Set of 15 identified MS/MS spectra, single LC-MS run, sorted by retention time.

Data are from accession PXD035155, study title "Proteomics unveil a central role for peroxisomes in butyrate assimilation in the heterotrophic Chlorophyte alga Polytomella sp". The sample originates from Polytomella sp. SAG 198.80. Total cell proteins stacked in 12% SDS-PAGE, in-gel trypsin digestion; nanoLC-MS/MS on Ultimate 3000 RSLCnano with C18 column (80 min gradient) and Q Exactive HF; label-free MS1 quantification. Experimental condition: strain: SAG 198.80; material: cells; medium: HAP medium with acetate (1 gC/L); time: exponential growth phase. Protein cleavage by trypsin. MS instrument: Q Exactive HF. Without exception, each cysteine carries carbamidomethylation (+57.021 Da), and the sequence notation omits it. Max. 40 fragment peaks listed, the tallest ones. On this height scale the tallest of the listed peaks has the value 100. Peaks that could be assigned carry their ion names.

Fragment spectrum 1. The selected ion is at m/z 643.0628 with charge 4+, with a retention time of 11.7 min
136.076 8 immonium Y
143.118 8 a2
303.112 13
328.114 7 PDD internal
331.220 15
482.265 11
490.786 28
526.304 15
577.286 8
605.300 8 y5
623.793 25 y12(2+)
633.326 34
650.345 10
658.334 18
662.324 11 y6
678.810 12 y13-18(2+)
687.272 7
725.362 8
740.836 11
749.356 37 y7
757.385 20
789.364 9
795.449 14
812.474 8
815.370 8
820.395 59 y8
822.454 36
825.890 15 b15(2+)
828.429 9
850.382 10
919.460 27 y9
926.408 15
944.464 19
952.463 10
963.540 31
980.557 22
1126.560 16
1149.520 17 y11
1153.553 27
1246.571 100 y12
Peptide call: AVYAGEHEKPLQPDDVASGHASYK
Probability correct: 90%
Molecular formula: C113H169N31O38
Precursor error: -0.9 ppm
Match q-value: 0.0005
Source protein: beta-ketoacyl-[acyl-carrier-protein] synthase III (PPAR00522_LOCUS7390, A0A7S0USX3)
Neutral mass: 2568.222 Da

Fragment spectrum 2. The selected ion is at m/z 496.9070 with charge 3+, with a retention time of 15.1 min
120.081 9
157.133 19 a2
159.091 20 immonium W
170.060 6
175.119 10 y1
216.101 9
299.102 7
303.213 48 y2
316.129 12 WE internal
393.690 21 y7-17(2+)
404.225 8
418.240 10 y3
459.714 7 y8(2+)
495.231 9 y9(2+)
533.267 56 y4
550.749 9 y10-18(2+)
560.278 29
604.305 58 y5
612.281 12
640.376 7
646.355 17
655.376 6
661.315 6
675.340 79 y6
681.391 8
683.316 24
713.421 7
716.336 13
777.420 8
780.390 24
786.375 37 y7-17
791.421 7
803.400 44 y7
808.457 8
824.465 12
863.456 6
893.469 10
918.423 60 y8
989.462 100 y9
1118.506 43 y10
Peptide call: ALWEADQAADDKR
Probability correct: 99%
Molecular formula: C63H97N19O23
Precursor error: -0.9 ppm
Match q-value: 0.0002
Neutral mass: 1487.699 Da

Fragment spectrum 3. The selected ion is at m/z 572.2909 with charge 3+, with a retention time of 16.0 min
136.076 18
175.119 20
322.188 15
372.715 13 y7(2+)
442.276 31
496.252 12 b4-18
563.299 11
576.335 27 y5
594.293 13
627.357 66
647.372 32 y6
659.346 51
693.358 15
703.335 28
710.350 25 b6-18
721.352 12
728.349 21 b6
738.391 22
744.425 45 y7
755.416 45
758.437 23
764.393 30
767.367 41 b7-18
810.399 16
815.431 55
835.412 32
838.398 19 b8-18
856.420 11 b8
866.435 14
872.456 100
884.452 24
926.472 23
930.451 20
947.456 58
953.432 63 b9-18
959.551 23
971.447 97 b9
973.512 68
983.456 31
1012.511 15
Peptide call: ELDRVDGADPASLTQK
Probability correct: 90%
Molecular formula: C71H119N21O28
Precursor error: -1.4 ppm
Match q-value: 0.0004
Source protein: Glutaredoxin (PPAR00522_LOCUS16076, A0A7S0VBN1)
Neutral mass: 1713.851 Da

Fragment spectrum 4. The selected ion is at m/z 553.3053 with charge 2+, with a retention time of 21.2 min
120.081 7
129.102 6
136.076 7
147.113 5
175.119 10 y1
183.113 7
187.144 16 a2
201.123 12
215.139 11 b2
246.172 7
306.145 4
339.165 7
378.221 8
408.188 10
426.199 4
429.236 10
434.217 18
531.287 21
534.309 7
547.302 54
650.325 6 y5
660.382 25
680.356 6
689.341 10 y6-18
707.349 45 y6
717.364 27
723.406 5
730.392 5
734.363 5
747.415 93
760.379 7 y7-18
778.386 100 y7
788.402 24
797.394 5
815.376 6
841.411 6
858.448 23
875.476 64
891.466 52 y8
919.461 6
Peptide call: TLIAGTLTCR
Probability correct: 99%
Molecular formula: C46H84N14O15S
Precursor error: -0.1 ppm
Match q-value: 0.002
Source protein: Glucose-6-phosphate 1-dehydrogenase (PPAR00522_LOCUS2316, A0A7S0UPM6)
Neutral mass: 1104.596 Da

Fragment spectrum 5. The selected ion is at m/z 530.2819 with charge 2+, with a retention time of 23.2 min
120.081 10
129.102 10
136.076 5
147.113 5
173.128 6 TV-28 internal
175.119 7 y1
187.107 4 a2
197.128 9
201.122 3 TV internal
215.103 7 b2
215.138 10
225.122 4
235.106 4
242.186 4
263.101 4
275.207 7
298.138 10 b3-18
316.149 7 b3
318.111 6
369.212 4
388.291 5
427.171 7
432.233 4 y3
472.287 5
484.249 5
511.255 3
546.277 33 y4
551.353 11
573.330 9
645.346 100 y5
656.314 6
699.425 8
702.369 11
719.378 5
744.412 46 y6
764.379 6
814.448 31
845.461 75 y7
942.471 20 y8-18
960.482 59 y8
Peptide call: VDTVVNWAR
Probability correct: 99%
Molecular formula: C47H74N14O14
Precursor error: -1.6 ppm
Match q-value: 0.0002
Neutral mass: 1058.549 Da

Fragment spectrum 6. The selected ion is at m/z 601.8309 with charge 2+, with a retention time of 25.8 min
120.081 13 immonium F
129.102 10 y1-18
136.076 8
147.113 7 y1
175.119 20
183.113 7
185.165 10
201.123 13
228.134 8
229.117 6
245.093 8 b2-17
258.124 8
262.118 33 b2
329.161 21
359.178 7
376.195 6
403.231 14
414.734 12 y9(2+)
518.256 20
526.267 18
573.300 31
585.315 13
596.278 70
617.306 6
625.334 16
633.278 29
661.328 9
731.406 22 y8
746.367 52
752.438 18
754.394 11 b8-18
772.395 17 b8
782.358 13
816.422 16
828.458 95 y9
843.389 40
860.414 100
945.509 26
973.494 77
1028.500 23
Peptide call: FNLPSAAAQVGK
Probability correct: 90%
Molecular formula: C54H87N15O16
Precursor error: +1.4 ppm
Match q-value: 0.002
Source protein: Suppressor of forked domain-containing protein (PPAR00522_LOCUS9007, A0A7S0UYL4)
Neutral mass: 1201.647 Da
Probably co-isolated: EVINLDDVER, 2+, precursor 601.31. Ions: y1 at 175.119, b2 at 229.117, y3 at 403.231, y4 at 518.256, y6 at 746.367, y7 at 860.414, y8 at 973.494

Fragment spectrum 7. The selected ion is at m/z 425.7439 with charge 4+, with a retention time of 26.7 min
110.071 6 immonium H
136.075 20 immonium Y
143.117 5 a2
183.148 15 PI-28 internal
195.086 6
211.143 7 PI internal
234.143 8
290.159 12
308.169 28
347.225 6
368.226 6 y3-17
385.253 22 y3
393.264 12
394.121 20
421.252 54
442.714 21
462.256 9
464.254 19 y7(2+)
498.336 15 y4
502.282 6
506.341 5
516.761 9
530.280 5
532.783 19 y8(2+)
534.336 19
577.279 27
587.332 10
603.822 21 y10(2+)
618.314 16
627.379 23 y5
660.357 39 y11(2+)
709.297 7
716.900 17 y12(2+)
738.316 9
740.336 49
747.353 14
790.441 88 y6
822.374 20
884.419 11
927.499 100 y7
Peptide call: VAPIIAAHHYELPLR
Probability correct: 99%
Molecular formula: C80H126N22O19
Precursor error: -6.1 ppm
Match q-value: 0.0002
Source protein: Uncharacterized protein (PPAR00522_LOCUS17100, A0A7S0YMV7)
Neutral mass: 1698.946 Da
Probably co-isolated: HGLIIYDDLSK, 3+, precursor 425.23. Ions: b2 at 195.086, y2 at 234.143, b3 at 308.169, y3 at 347.225, b4 at 421.252, y4 at 462.256, b5 at 534.336, y5 at 577.279

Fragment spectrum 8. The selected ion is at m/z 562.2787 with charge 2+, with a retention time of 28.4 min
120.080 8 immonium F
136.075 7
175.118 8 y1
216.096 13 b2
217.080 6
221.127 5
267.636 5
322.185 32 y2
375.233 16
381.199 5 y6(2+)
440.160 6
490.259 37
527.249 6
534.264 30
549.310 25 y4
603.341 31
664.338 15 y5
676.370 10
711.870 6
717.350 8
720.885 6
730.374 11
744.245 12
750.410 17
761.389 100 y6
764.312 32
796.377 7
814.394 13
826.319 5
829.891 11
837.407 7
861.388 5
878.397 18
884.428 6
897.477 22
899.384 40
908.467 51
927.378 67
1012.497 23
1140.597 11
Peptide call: SQFPDVQFR
Probability correct: 99%
Molecular formula: C51H74N14O15
Precursor error: -2.6 ppm
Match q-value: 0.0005
Source protein: Uncharacterized protein (PPAR00522_LOCUS6147, A0A7S0YGV5)
Neutral mass: 1122.543 Da

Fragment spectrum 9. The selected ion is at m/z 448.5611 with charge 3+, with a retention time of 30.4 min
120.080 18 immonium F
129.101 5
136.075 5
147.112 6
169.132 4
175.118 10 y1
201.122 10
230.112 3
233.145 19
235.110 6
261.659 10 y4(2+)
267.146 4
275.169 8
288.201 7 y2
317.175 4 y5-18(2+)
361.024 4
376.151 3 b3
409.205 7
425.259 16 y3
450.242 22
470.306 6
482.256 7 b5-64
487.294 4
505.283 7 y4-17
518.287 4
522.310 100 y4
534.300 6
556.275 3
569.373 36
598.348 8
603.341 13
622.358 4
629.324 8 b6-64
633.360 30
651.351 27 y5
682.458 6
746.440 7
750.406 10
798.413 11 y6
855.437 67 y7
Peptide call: M[Oxidation]LDLGFEPHIR
Probability correct: 99%
Molecular formula: C60H94N16O17S
Precursor error: -6.6 ppm
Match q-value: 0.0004
Source protein: RNA helicase (PPAR00522_LOCUS9962, A0A7S0YFI4)
Neutral mass: 1342.661 Da

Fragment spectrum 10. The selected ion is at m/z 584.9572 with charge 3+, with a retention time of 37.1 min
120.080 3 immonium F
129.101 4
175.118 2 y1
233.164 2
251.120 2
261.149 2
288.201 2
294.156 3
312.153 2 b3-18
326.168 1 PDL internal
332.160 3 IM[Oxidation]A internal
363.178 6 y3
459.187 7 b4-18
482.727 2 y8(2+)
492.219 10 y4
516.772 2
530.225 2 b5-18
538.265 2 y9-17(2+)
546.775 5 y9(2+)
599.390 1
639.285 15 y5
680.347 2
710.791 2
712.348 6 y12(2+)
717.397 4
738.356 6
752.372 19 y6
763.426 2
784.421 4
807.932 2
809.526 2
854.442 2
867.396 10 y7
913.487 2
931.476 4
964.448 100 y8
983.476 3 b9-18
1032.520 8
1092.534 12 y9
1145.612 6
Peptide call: ESIM[Oxidation]ALKPDLFEGMR
Probability correct: 99%
Molecular formula: C76H125N19O24S2
Precursor error: -5.0 ppm
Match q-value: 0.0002
Source protein: Mitochondrial import receptor subunit TOM40 (PPAR00522_LOCUS12529, A0A7S0V429)
Neutral mass: 1751.850 Da

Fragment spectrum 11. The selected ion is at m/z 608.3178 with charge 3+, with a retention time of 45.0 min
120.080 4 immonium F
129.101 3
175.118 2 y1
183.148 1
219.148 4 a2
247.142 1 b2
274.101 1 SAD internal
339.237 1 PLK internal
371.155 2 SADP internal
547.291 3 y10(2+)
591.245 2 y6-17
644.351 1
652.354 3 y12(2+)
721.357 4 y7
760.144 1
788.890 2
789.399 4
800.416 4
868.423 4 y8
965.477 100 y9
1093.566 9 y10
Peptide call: VFSADPLKPFIGGGFDR
Probability correct: 90%
Molecular formula: C86H127N21O23
Precursor error: -5.4 ppm
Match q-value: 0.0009
Source protein: Probable acetate kinase (PPAR00522_LOCUS19293, A0A7S0VF08)
Neutral mass: 1821.932 Da

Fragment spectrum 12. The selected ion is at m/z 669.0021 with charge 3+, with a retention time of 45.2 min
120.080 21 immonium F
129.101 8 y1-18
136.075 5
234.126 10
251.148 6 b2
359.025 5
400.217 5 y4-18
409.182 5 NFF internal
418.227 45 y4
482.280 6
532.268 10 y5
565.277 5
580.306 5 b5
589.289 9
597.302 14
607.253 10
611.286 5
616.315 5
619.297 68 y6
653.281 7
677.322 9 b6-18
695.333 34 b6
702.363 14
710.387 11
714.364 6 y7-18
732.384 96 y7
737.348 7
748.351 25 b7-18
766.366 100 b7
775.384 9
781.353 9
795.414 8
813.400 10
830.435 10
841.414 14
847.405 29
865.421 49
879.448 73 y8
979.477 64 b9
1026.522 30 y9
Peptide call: IHTVEDAVNFFISNPSSK
Probability correct: 99%
Molecular formula: C90H137N23O29
Precursor error: -5.4 ppm
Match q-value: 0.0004
Source protein: Acyl carrier protein (PPAR00522_LOCUS7841, A0A7S0UWZ2)
Neutral mass: 2003.984 Da

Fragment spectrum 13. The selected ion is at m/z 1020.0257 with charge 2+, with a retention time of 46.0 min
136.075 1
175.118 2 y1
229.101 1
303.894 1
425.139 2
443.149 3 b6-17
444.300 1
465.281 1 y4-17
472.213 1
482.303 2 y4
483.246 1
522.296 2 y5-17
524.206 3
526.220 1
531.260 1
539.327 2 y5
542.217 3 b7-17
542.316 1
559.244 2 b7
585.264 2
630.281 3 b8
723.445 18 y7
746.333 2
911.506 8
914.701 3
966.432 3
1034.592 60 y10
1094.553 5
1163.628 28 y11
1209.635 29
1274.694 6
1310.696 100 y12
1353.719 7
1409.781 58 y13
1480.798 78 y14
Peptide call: SSGGGNVAVFEPVDALGPPLR
Probability correct: 90%
Molecular formula: C90H143N25O29
Precursor error: -5.6 ppm
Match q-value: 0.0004
Source protein: Phosphoenolpyruvate carboxylase (PPAR00522_LOCUS15599, A0A7S0V6Q7)
Neutral mass: 2038.037 Da

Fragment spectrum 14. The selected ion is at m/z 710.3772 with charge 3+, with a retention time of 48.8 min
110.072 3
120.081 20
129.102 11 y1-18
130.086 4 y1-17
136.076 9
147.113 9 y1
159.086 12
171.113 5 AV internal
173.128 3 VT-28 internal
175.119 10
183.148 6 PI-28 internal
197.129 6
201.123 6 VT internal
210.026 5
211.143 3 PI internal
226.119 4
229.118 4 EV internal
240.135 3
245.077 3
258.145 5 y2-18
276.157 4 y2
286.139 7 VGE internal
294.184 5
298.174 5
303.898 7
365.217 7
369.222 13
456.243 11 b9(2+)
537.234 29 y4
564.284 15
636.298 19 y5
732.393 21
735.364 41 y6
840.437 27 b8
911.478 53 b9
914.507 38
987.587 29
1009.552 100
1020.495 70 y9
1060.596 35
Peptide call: DSGKPIIEAVVGEVVVTCEK
Probability correct: 90%
Molecular formula: C92H157N23O32S
Precursor error: +0.6 ppm
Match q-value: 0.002
Source protein: Aldehyde dehydrogenase domain-containing protein (PPAR00522_LOCUS9116, A0A7S0UZ41)
Neutral mass: 2128.110 Da

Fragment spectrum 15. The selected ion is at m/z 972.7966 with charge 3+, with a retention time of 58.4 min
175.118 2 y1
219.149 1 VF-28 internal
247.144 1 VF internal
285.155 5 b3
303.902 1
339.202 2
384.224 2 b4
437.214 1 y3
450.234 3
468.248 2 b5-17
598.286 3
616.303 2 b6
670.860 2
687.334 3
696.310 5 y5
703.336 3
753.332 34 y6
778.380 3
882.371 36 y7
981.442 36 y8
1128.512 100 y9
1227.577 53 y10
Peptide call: QGVVTMEESKTAEDALVFVEGMQFDR
Probability correct: 90%
Molecular formula: C125H198N32O44S2
Precursor error: -0.0 ppm
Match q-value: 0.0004
Source protein: Uncharacterized protein (PPAR00522_LOCUS17685, A0A7S0VJG3)
Neutral mass: 2915.368 Da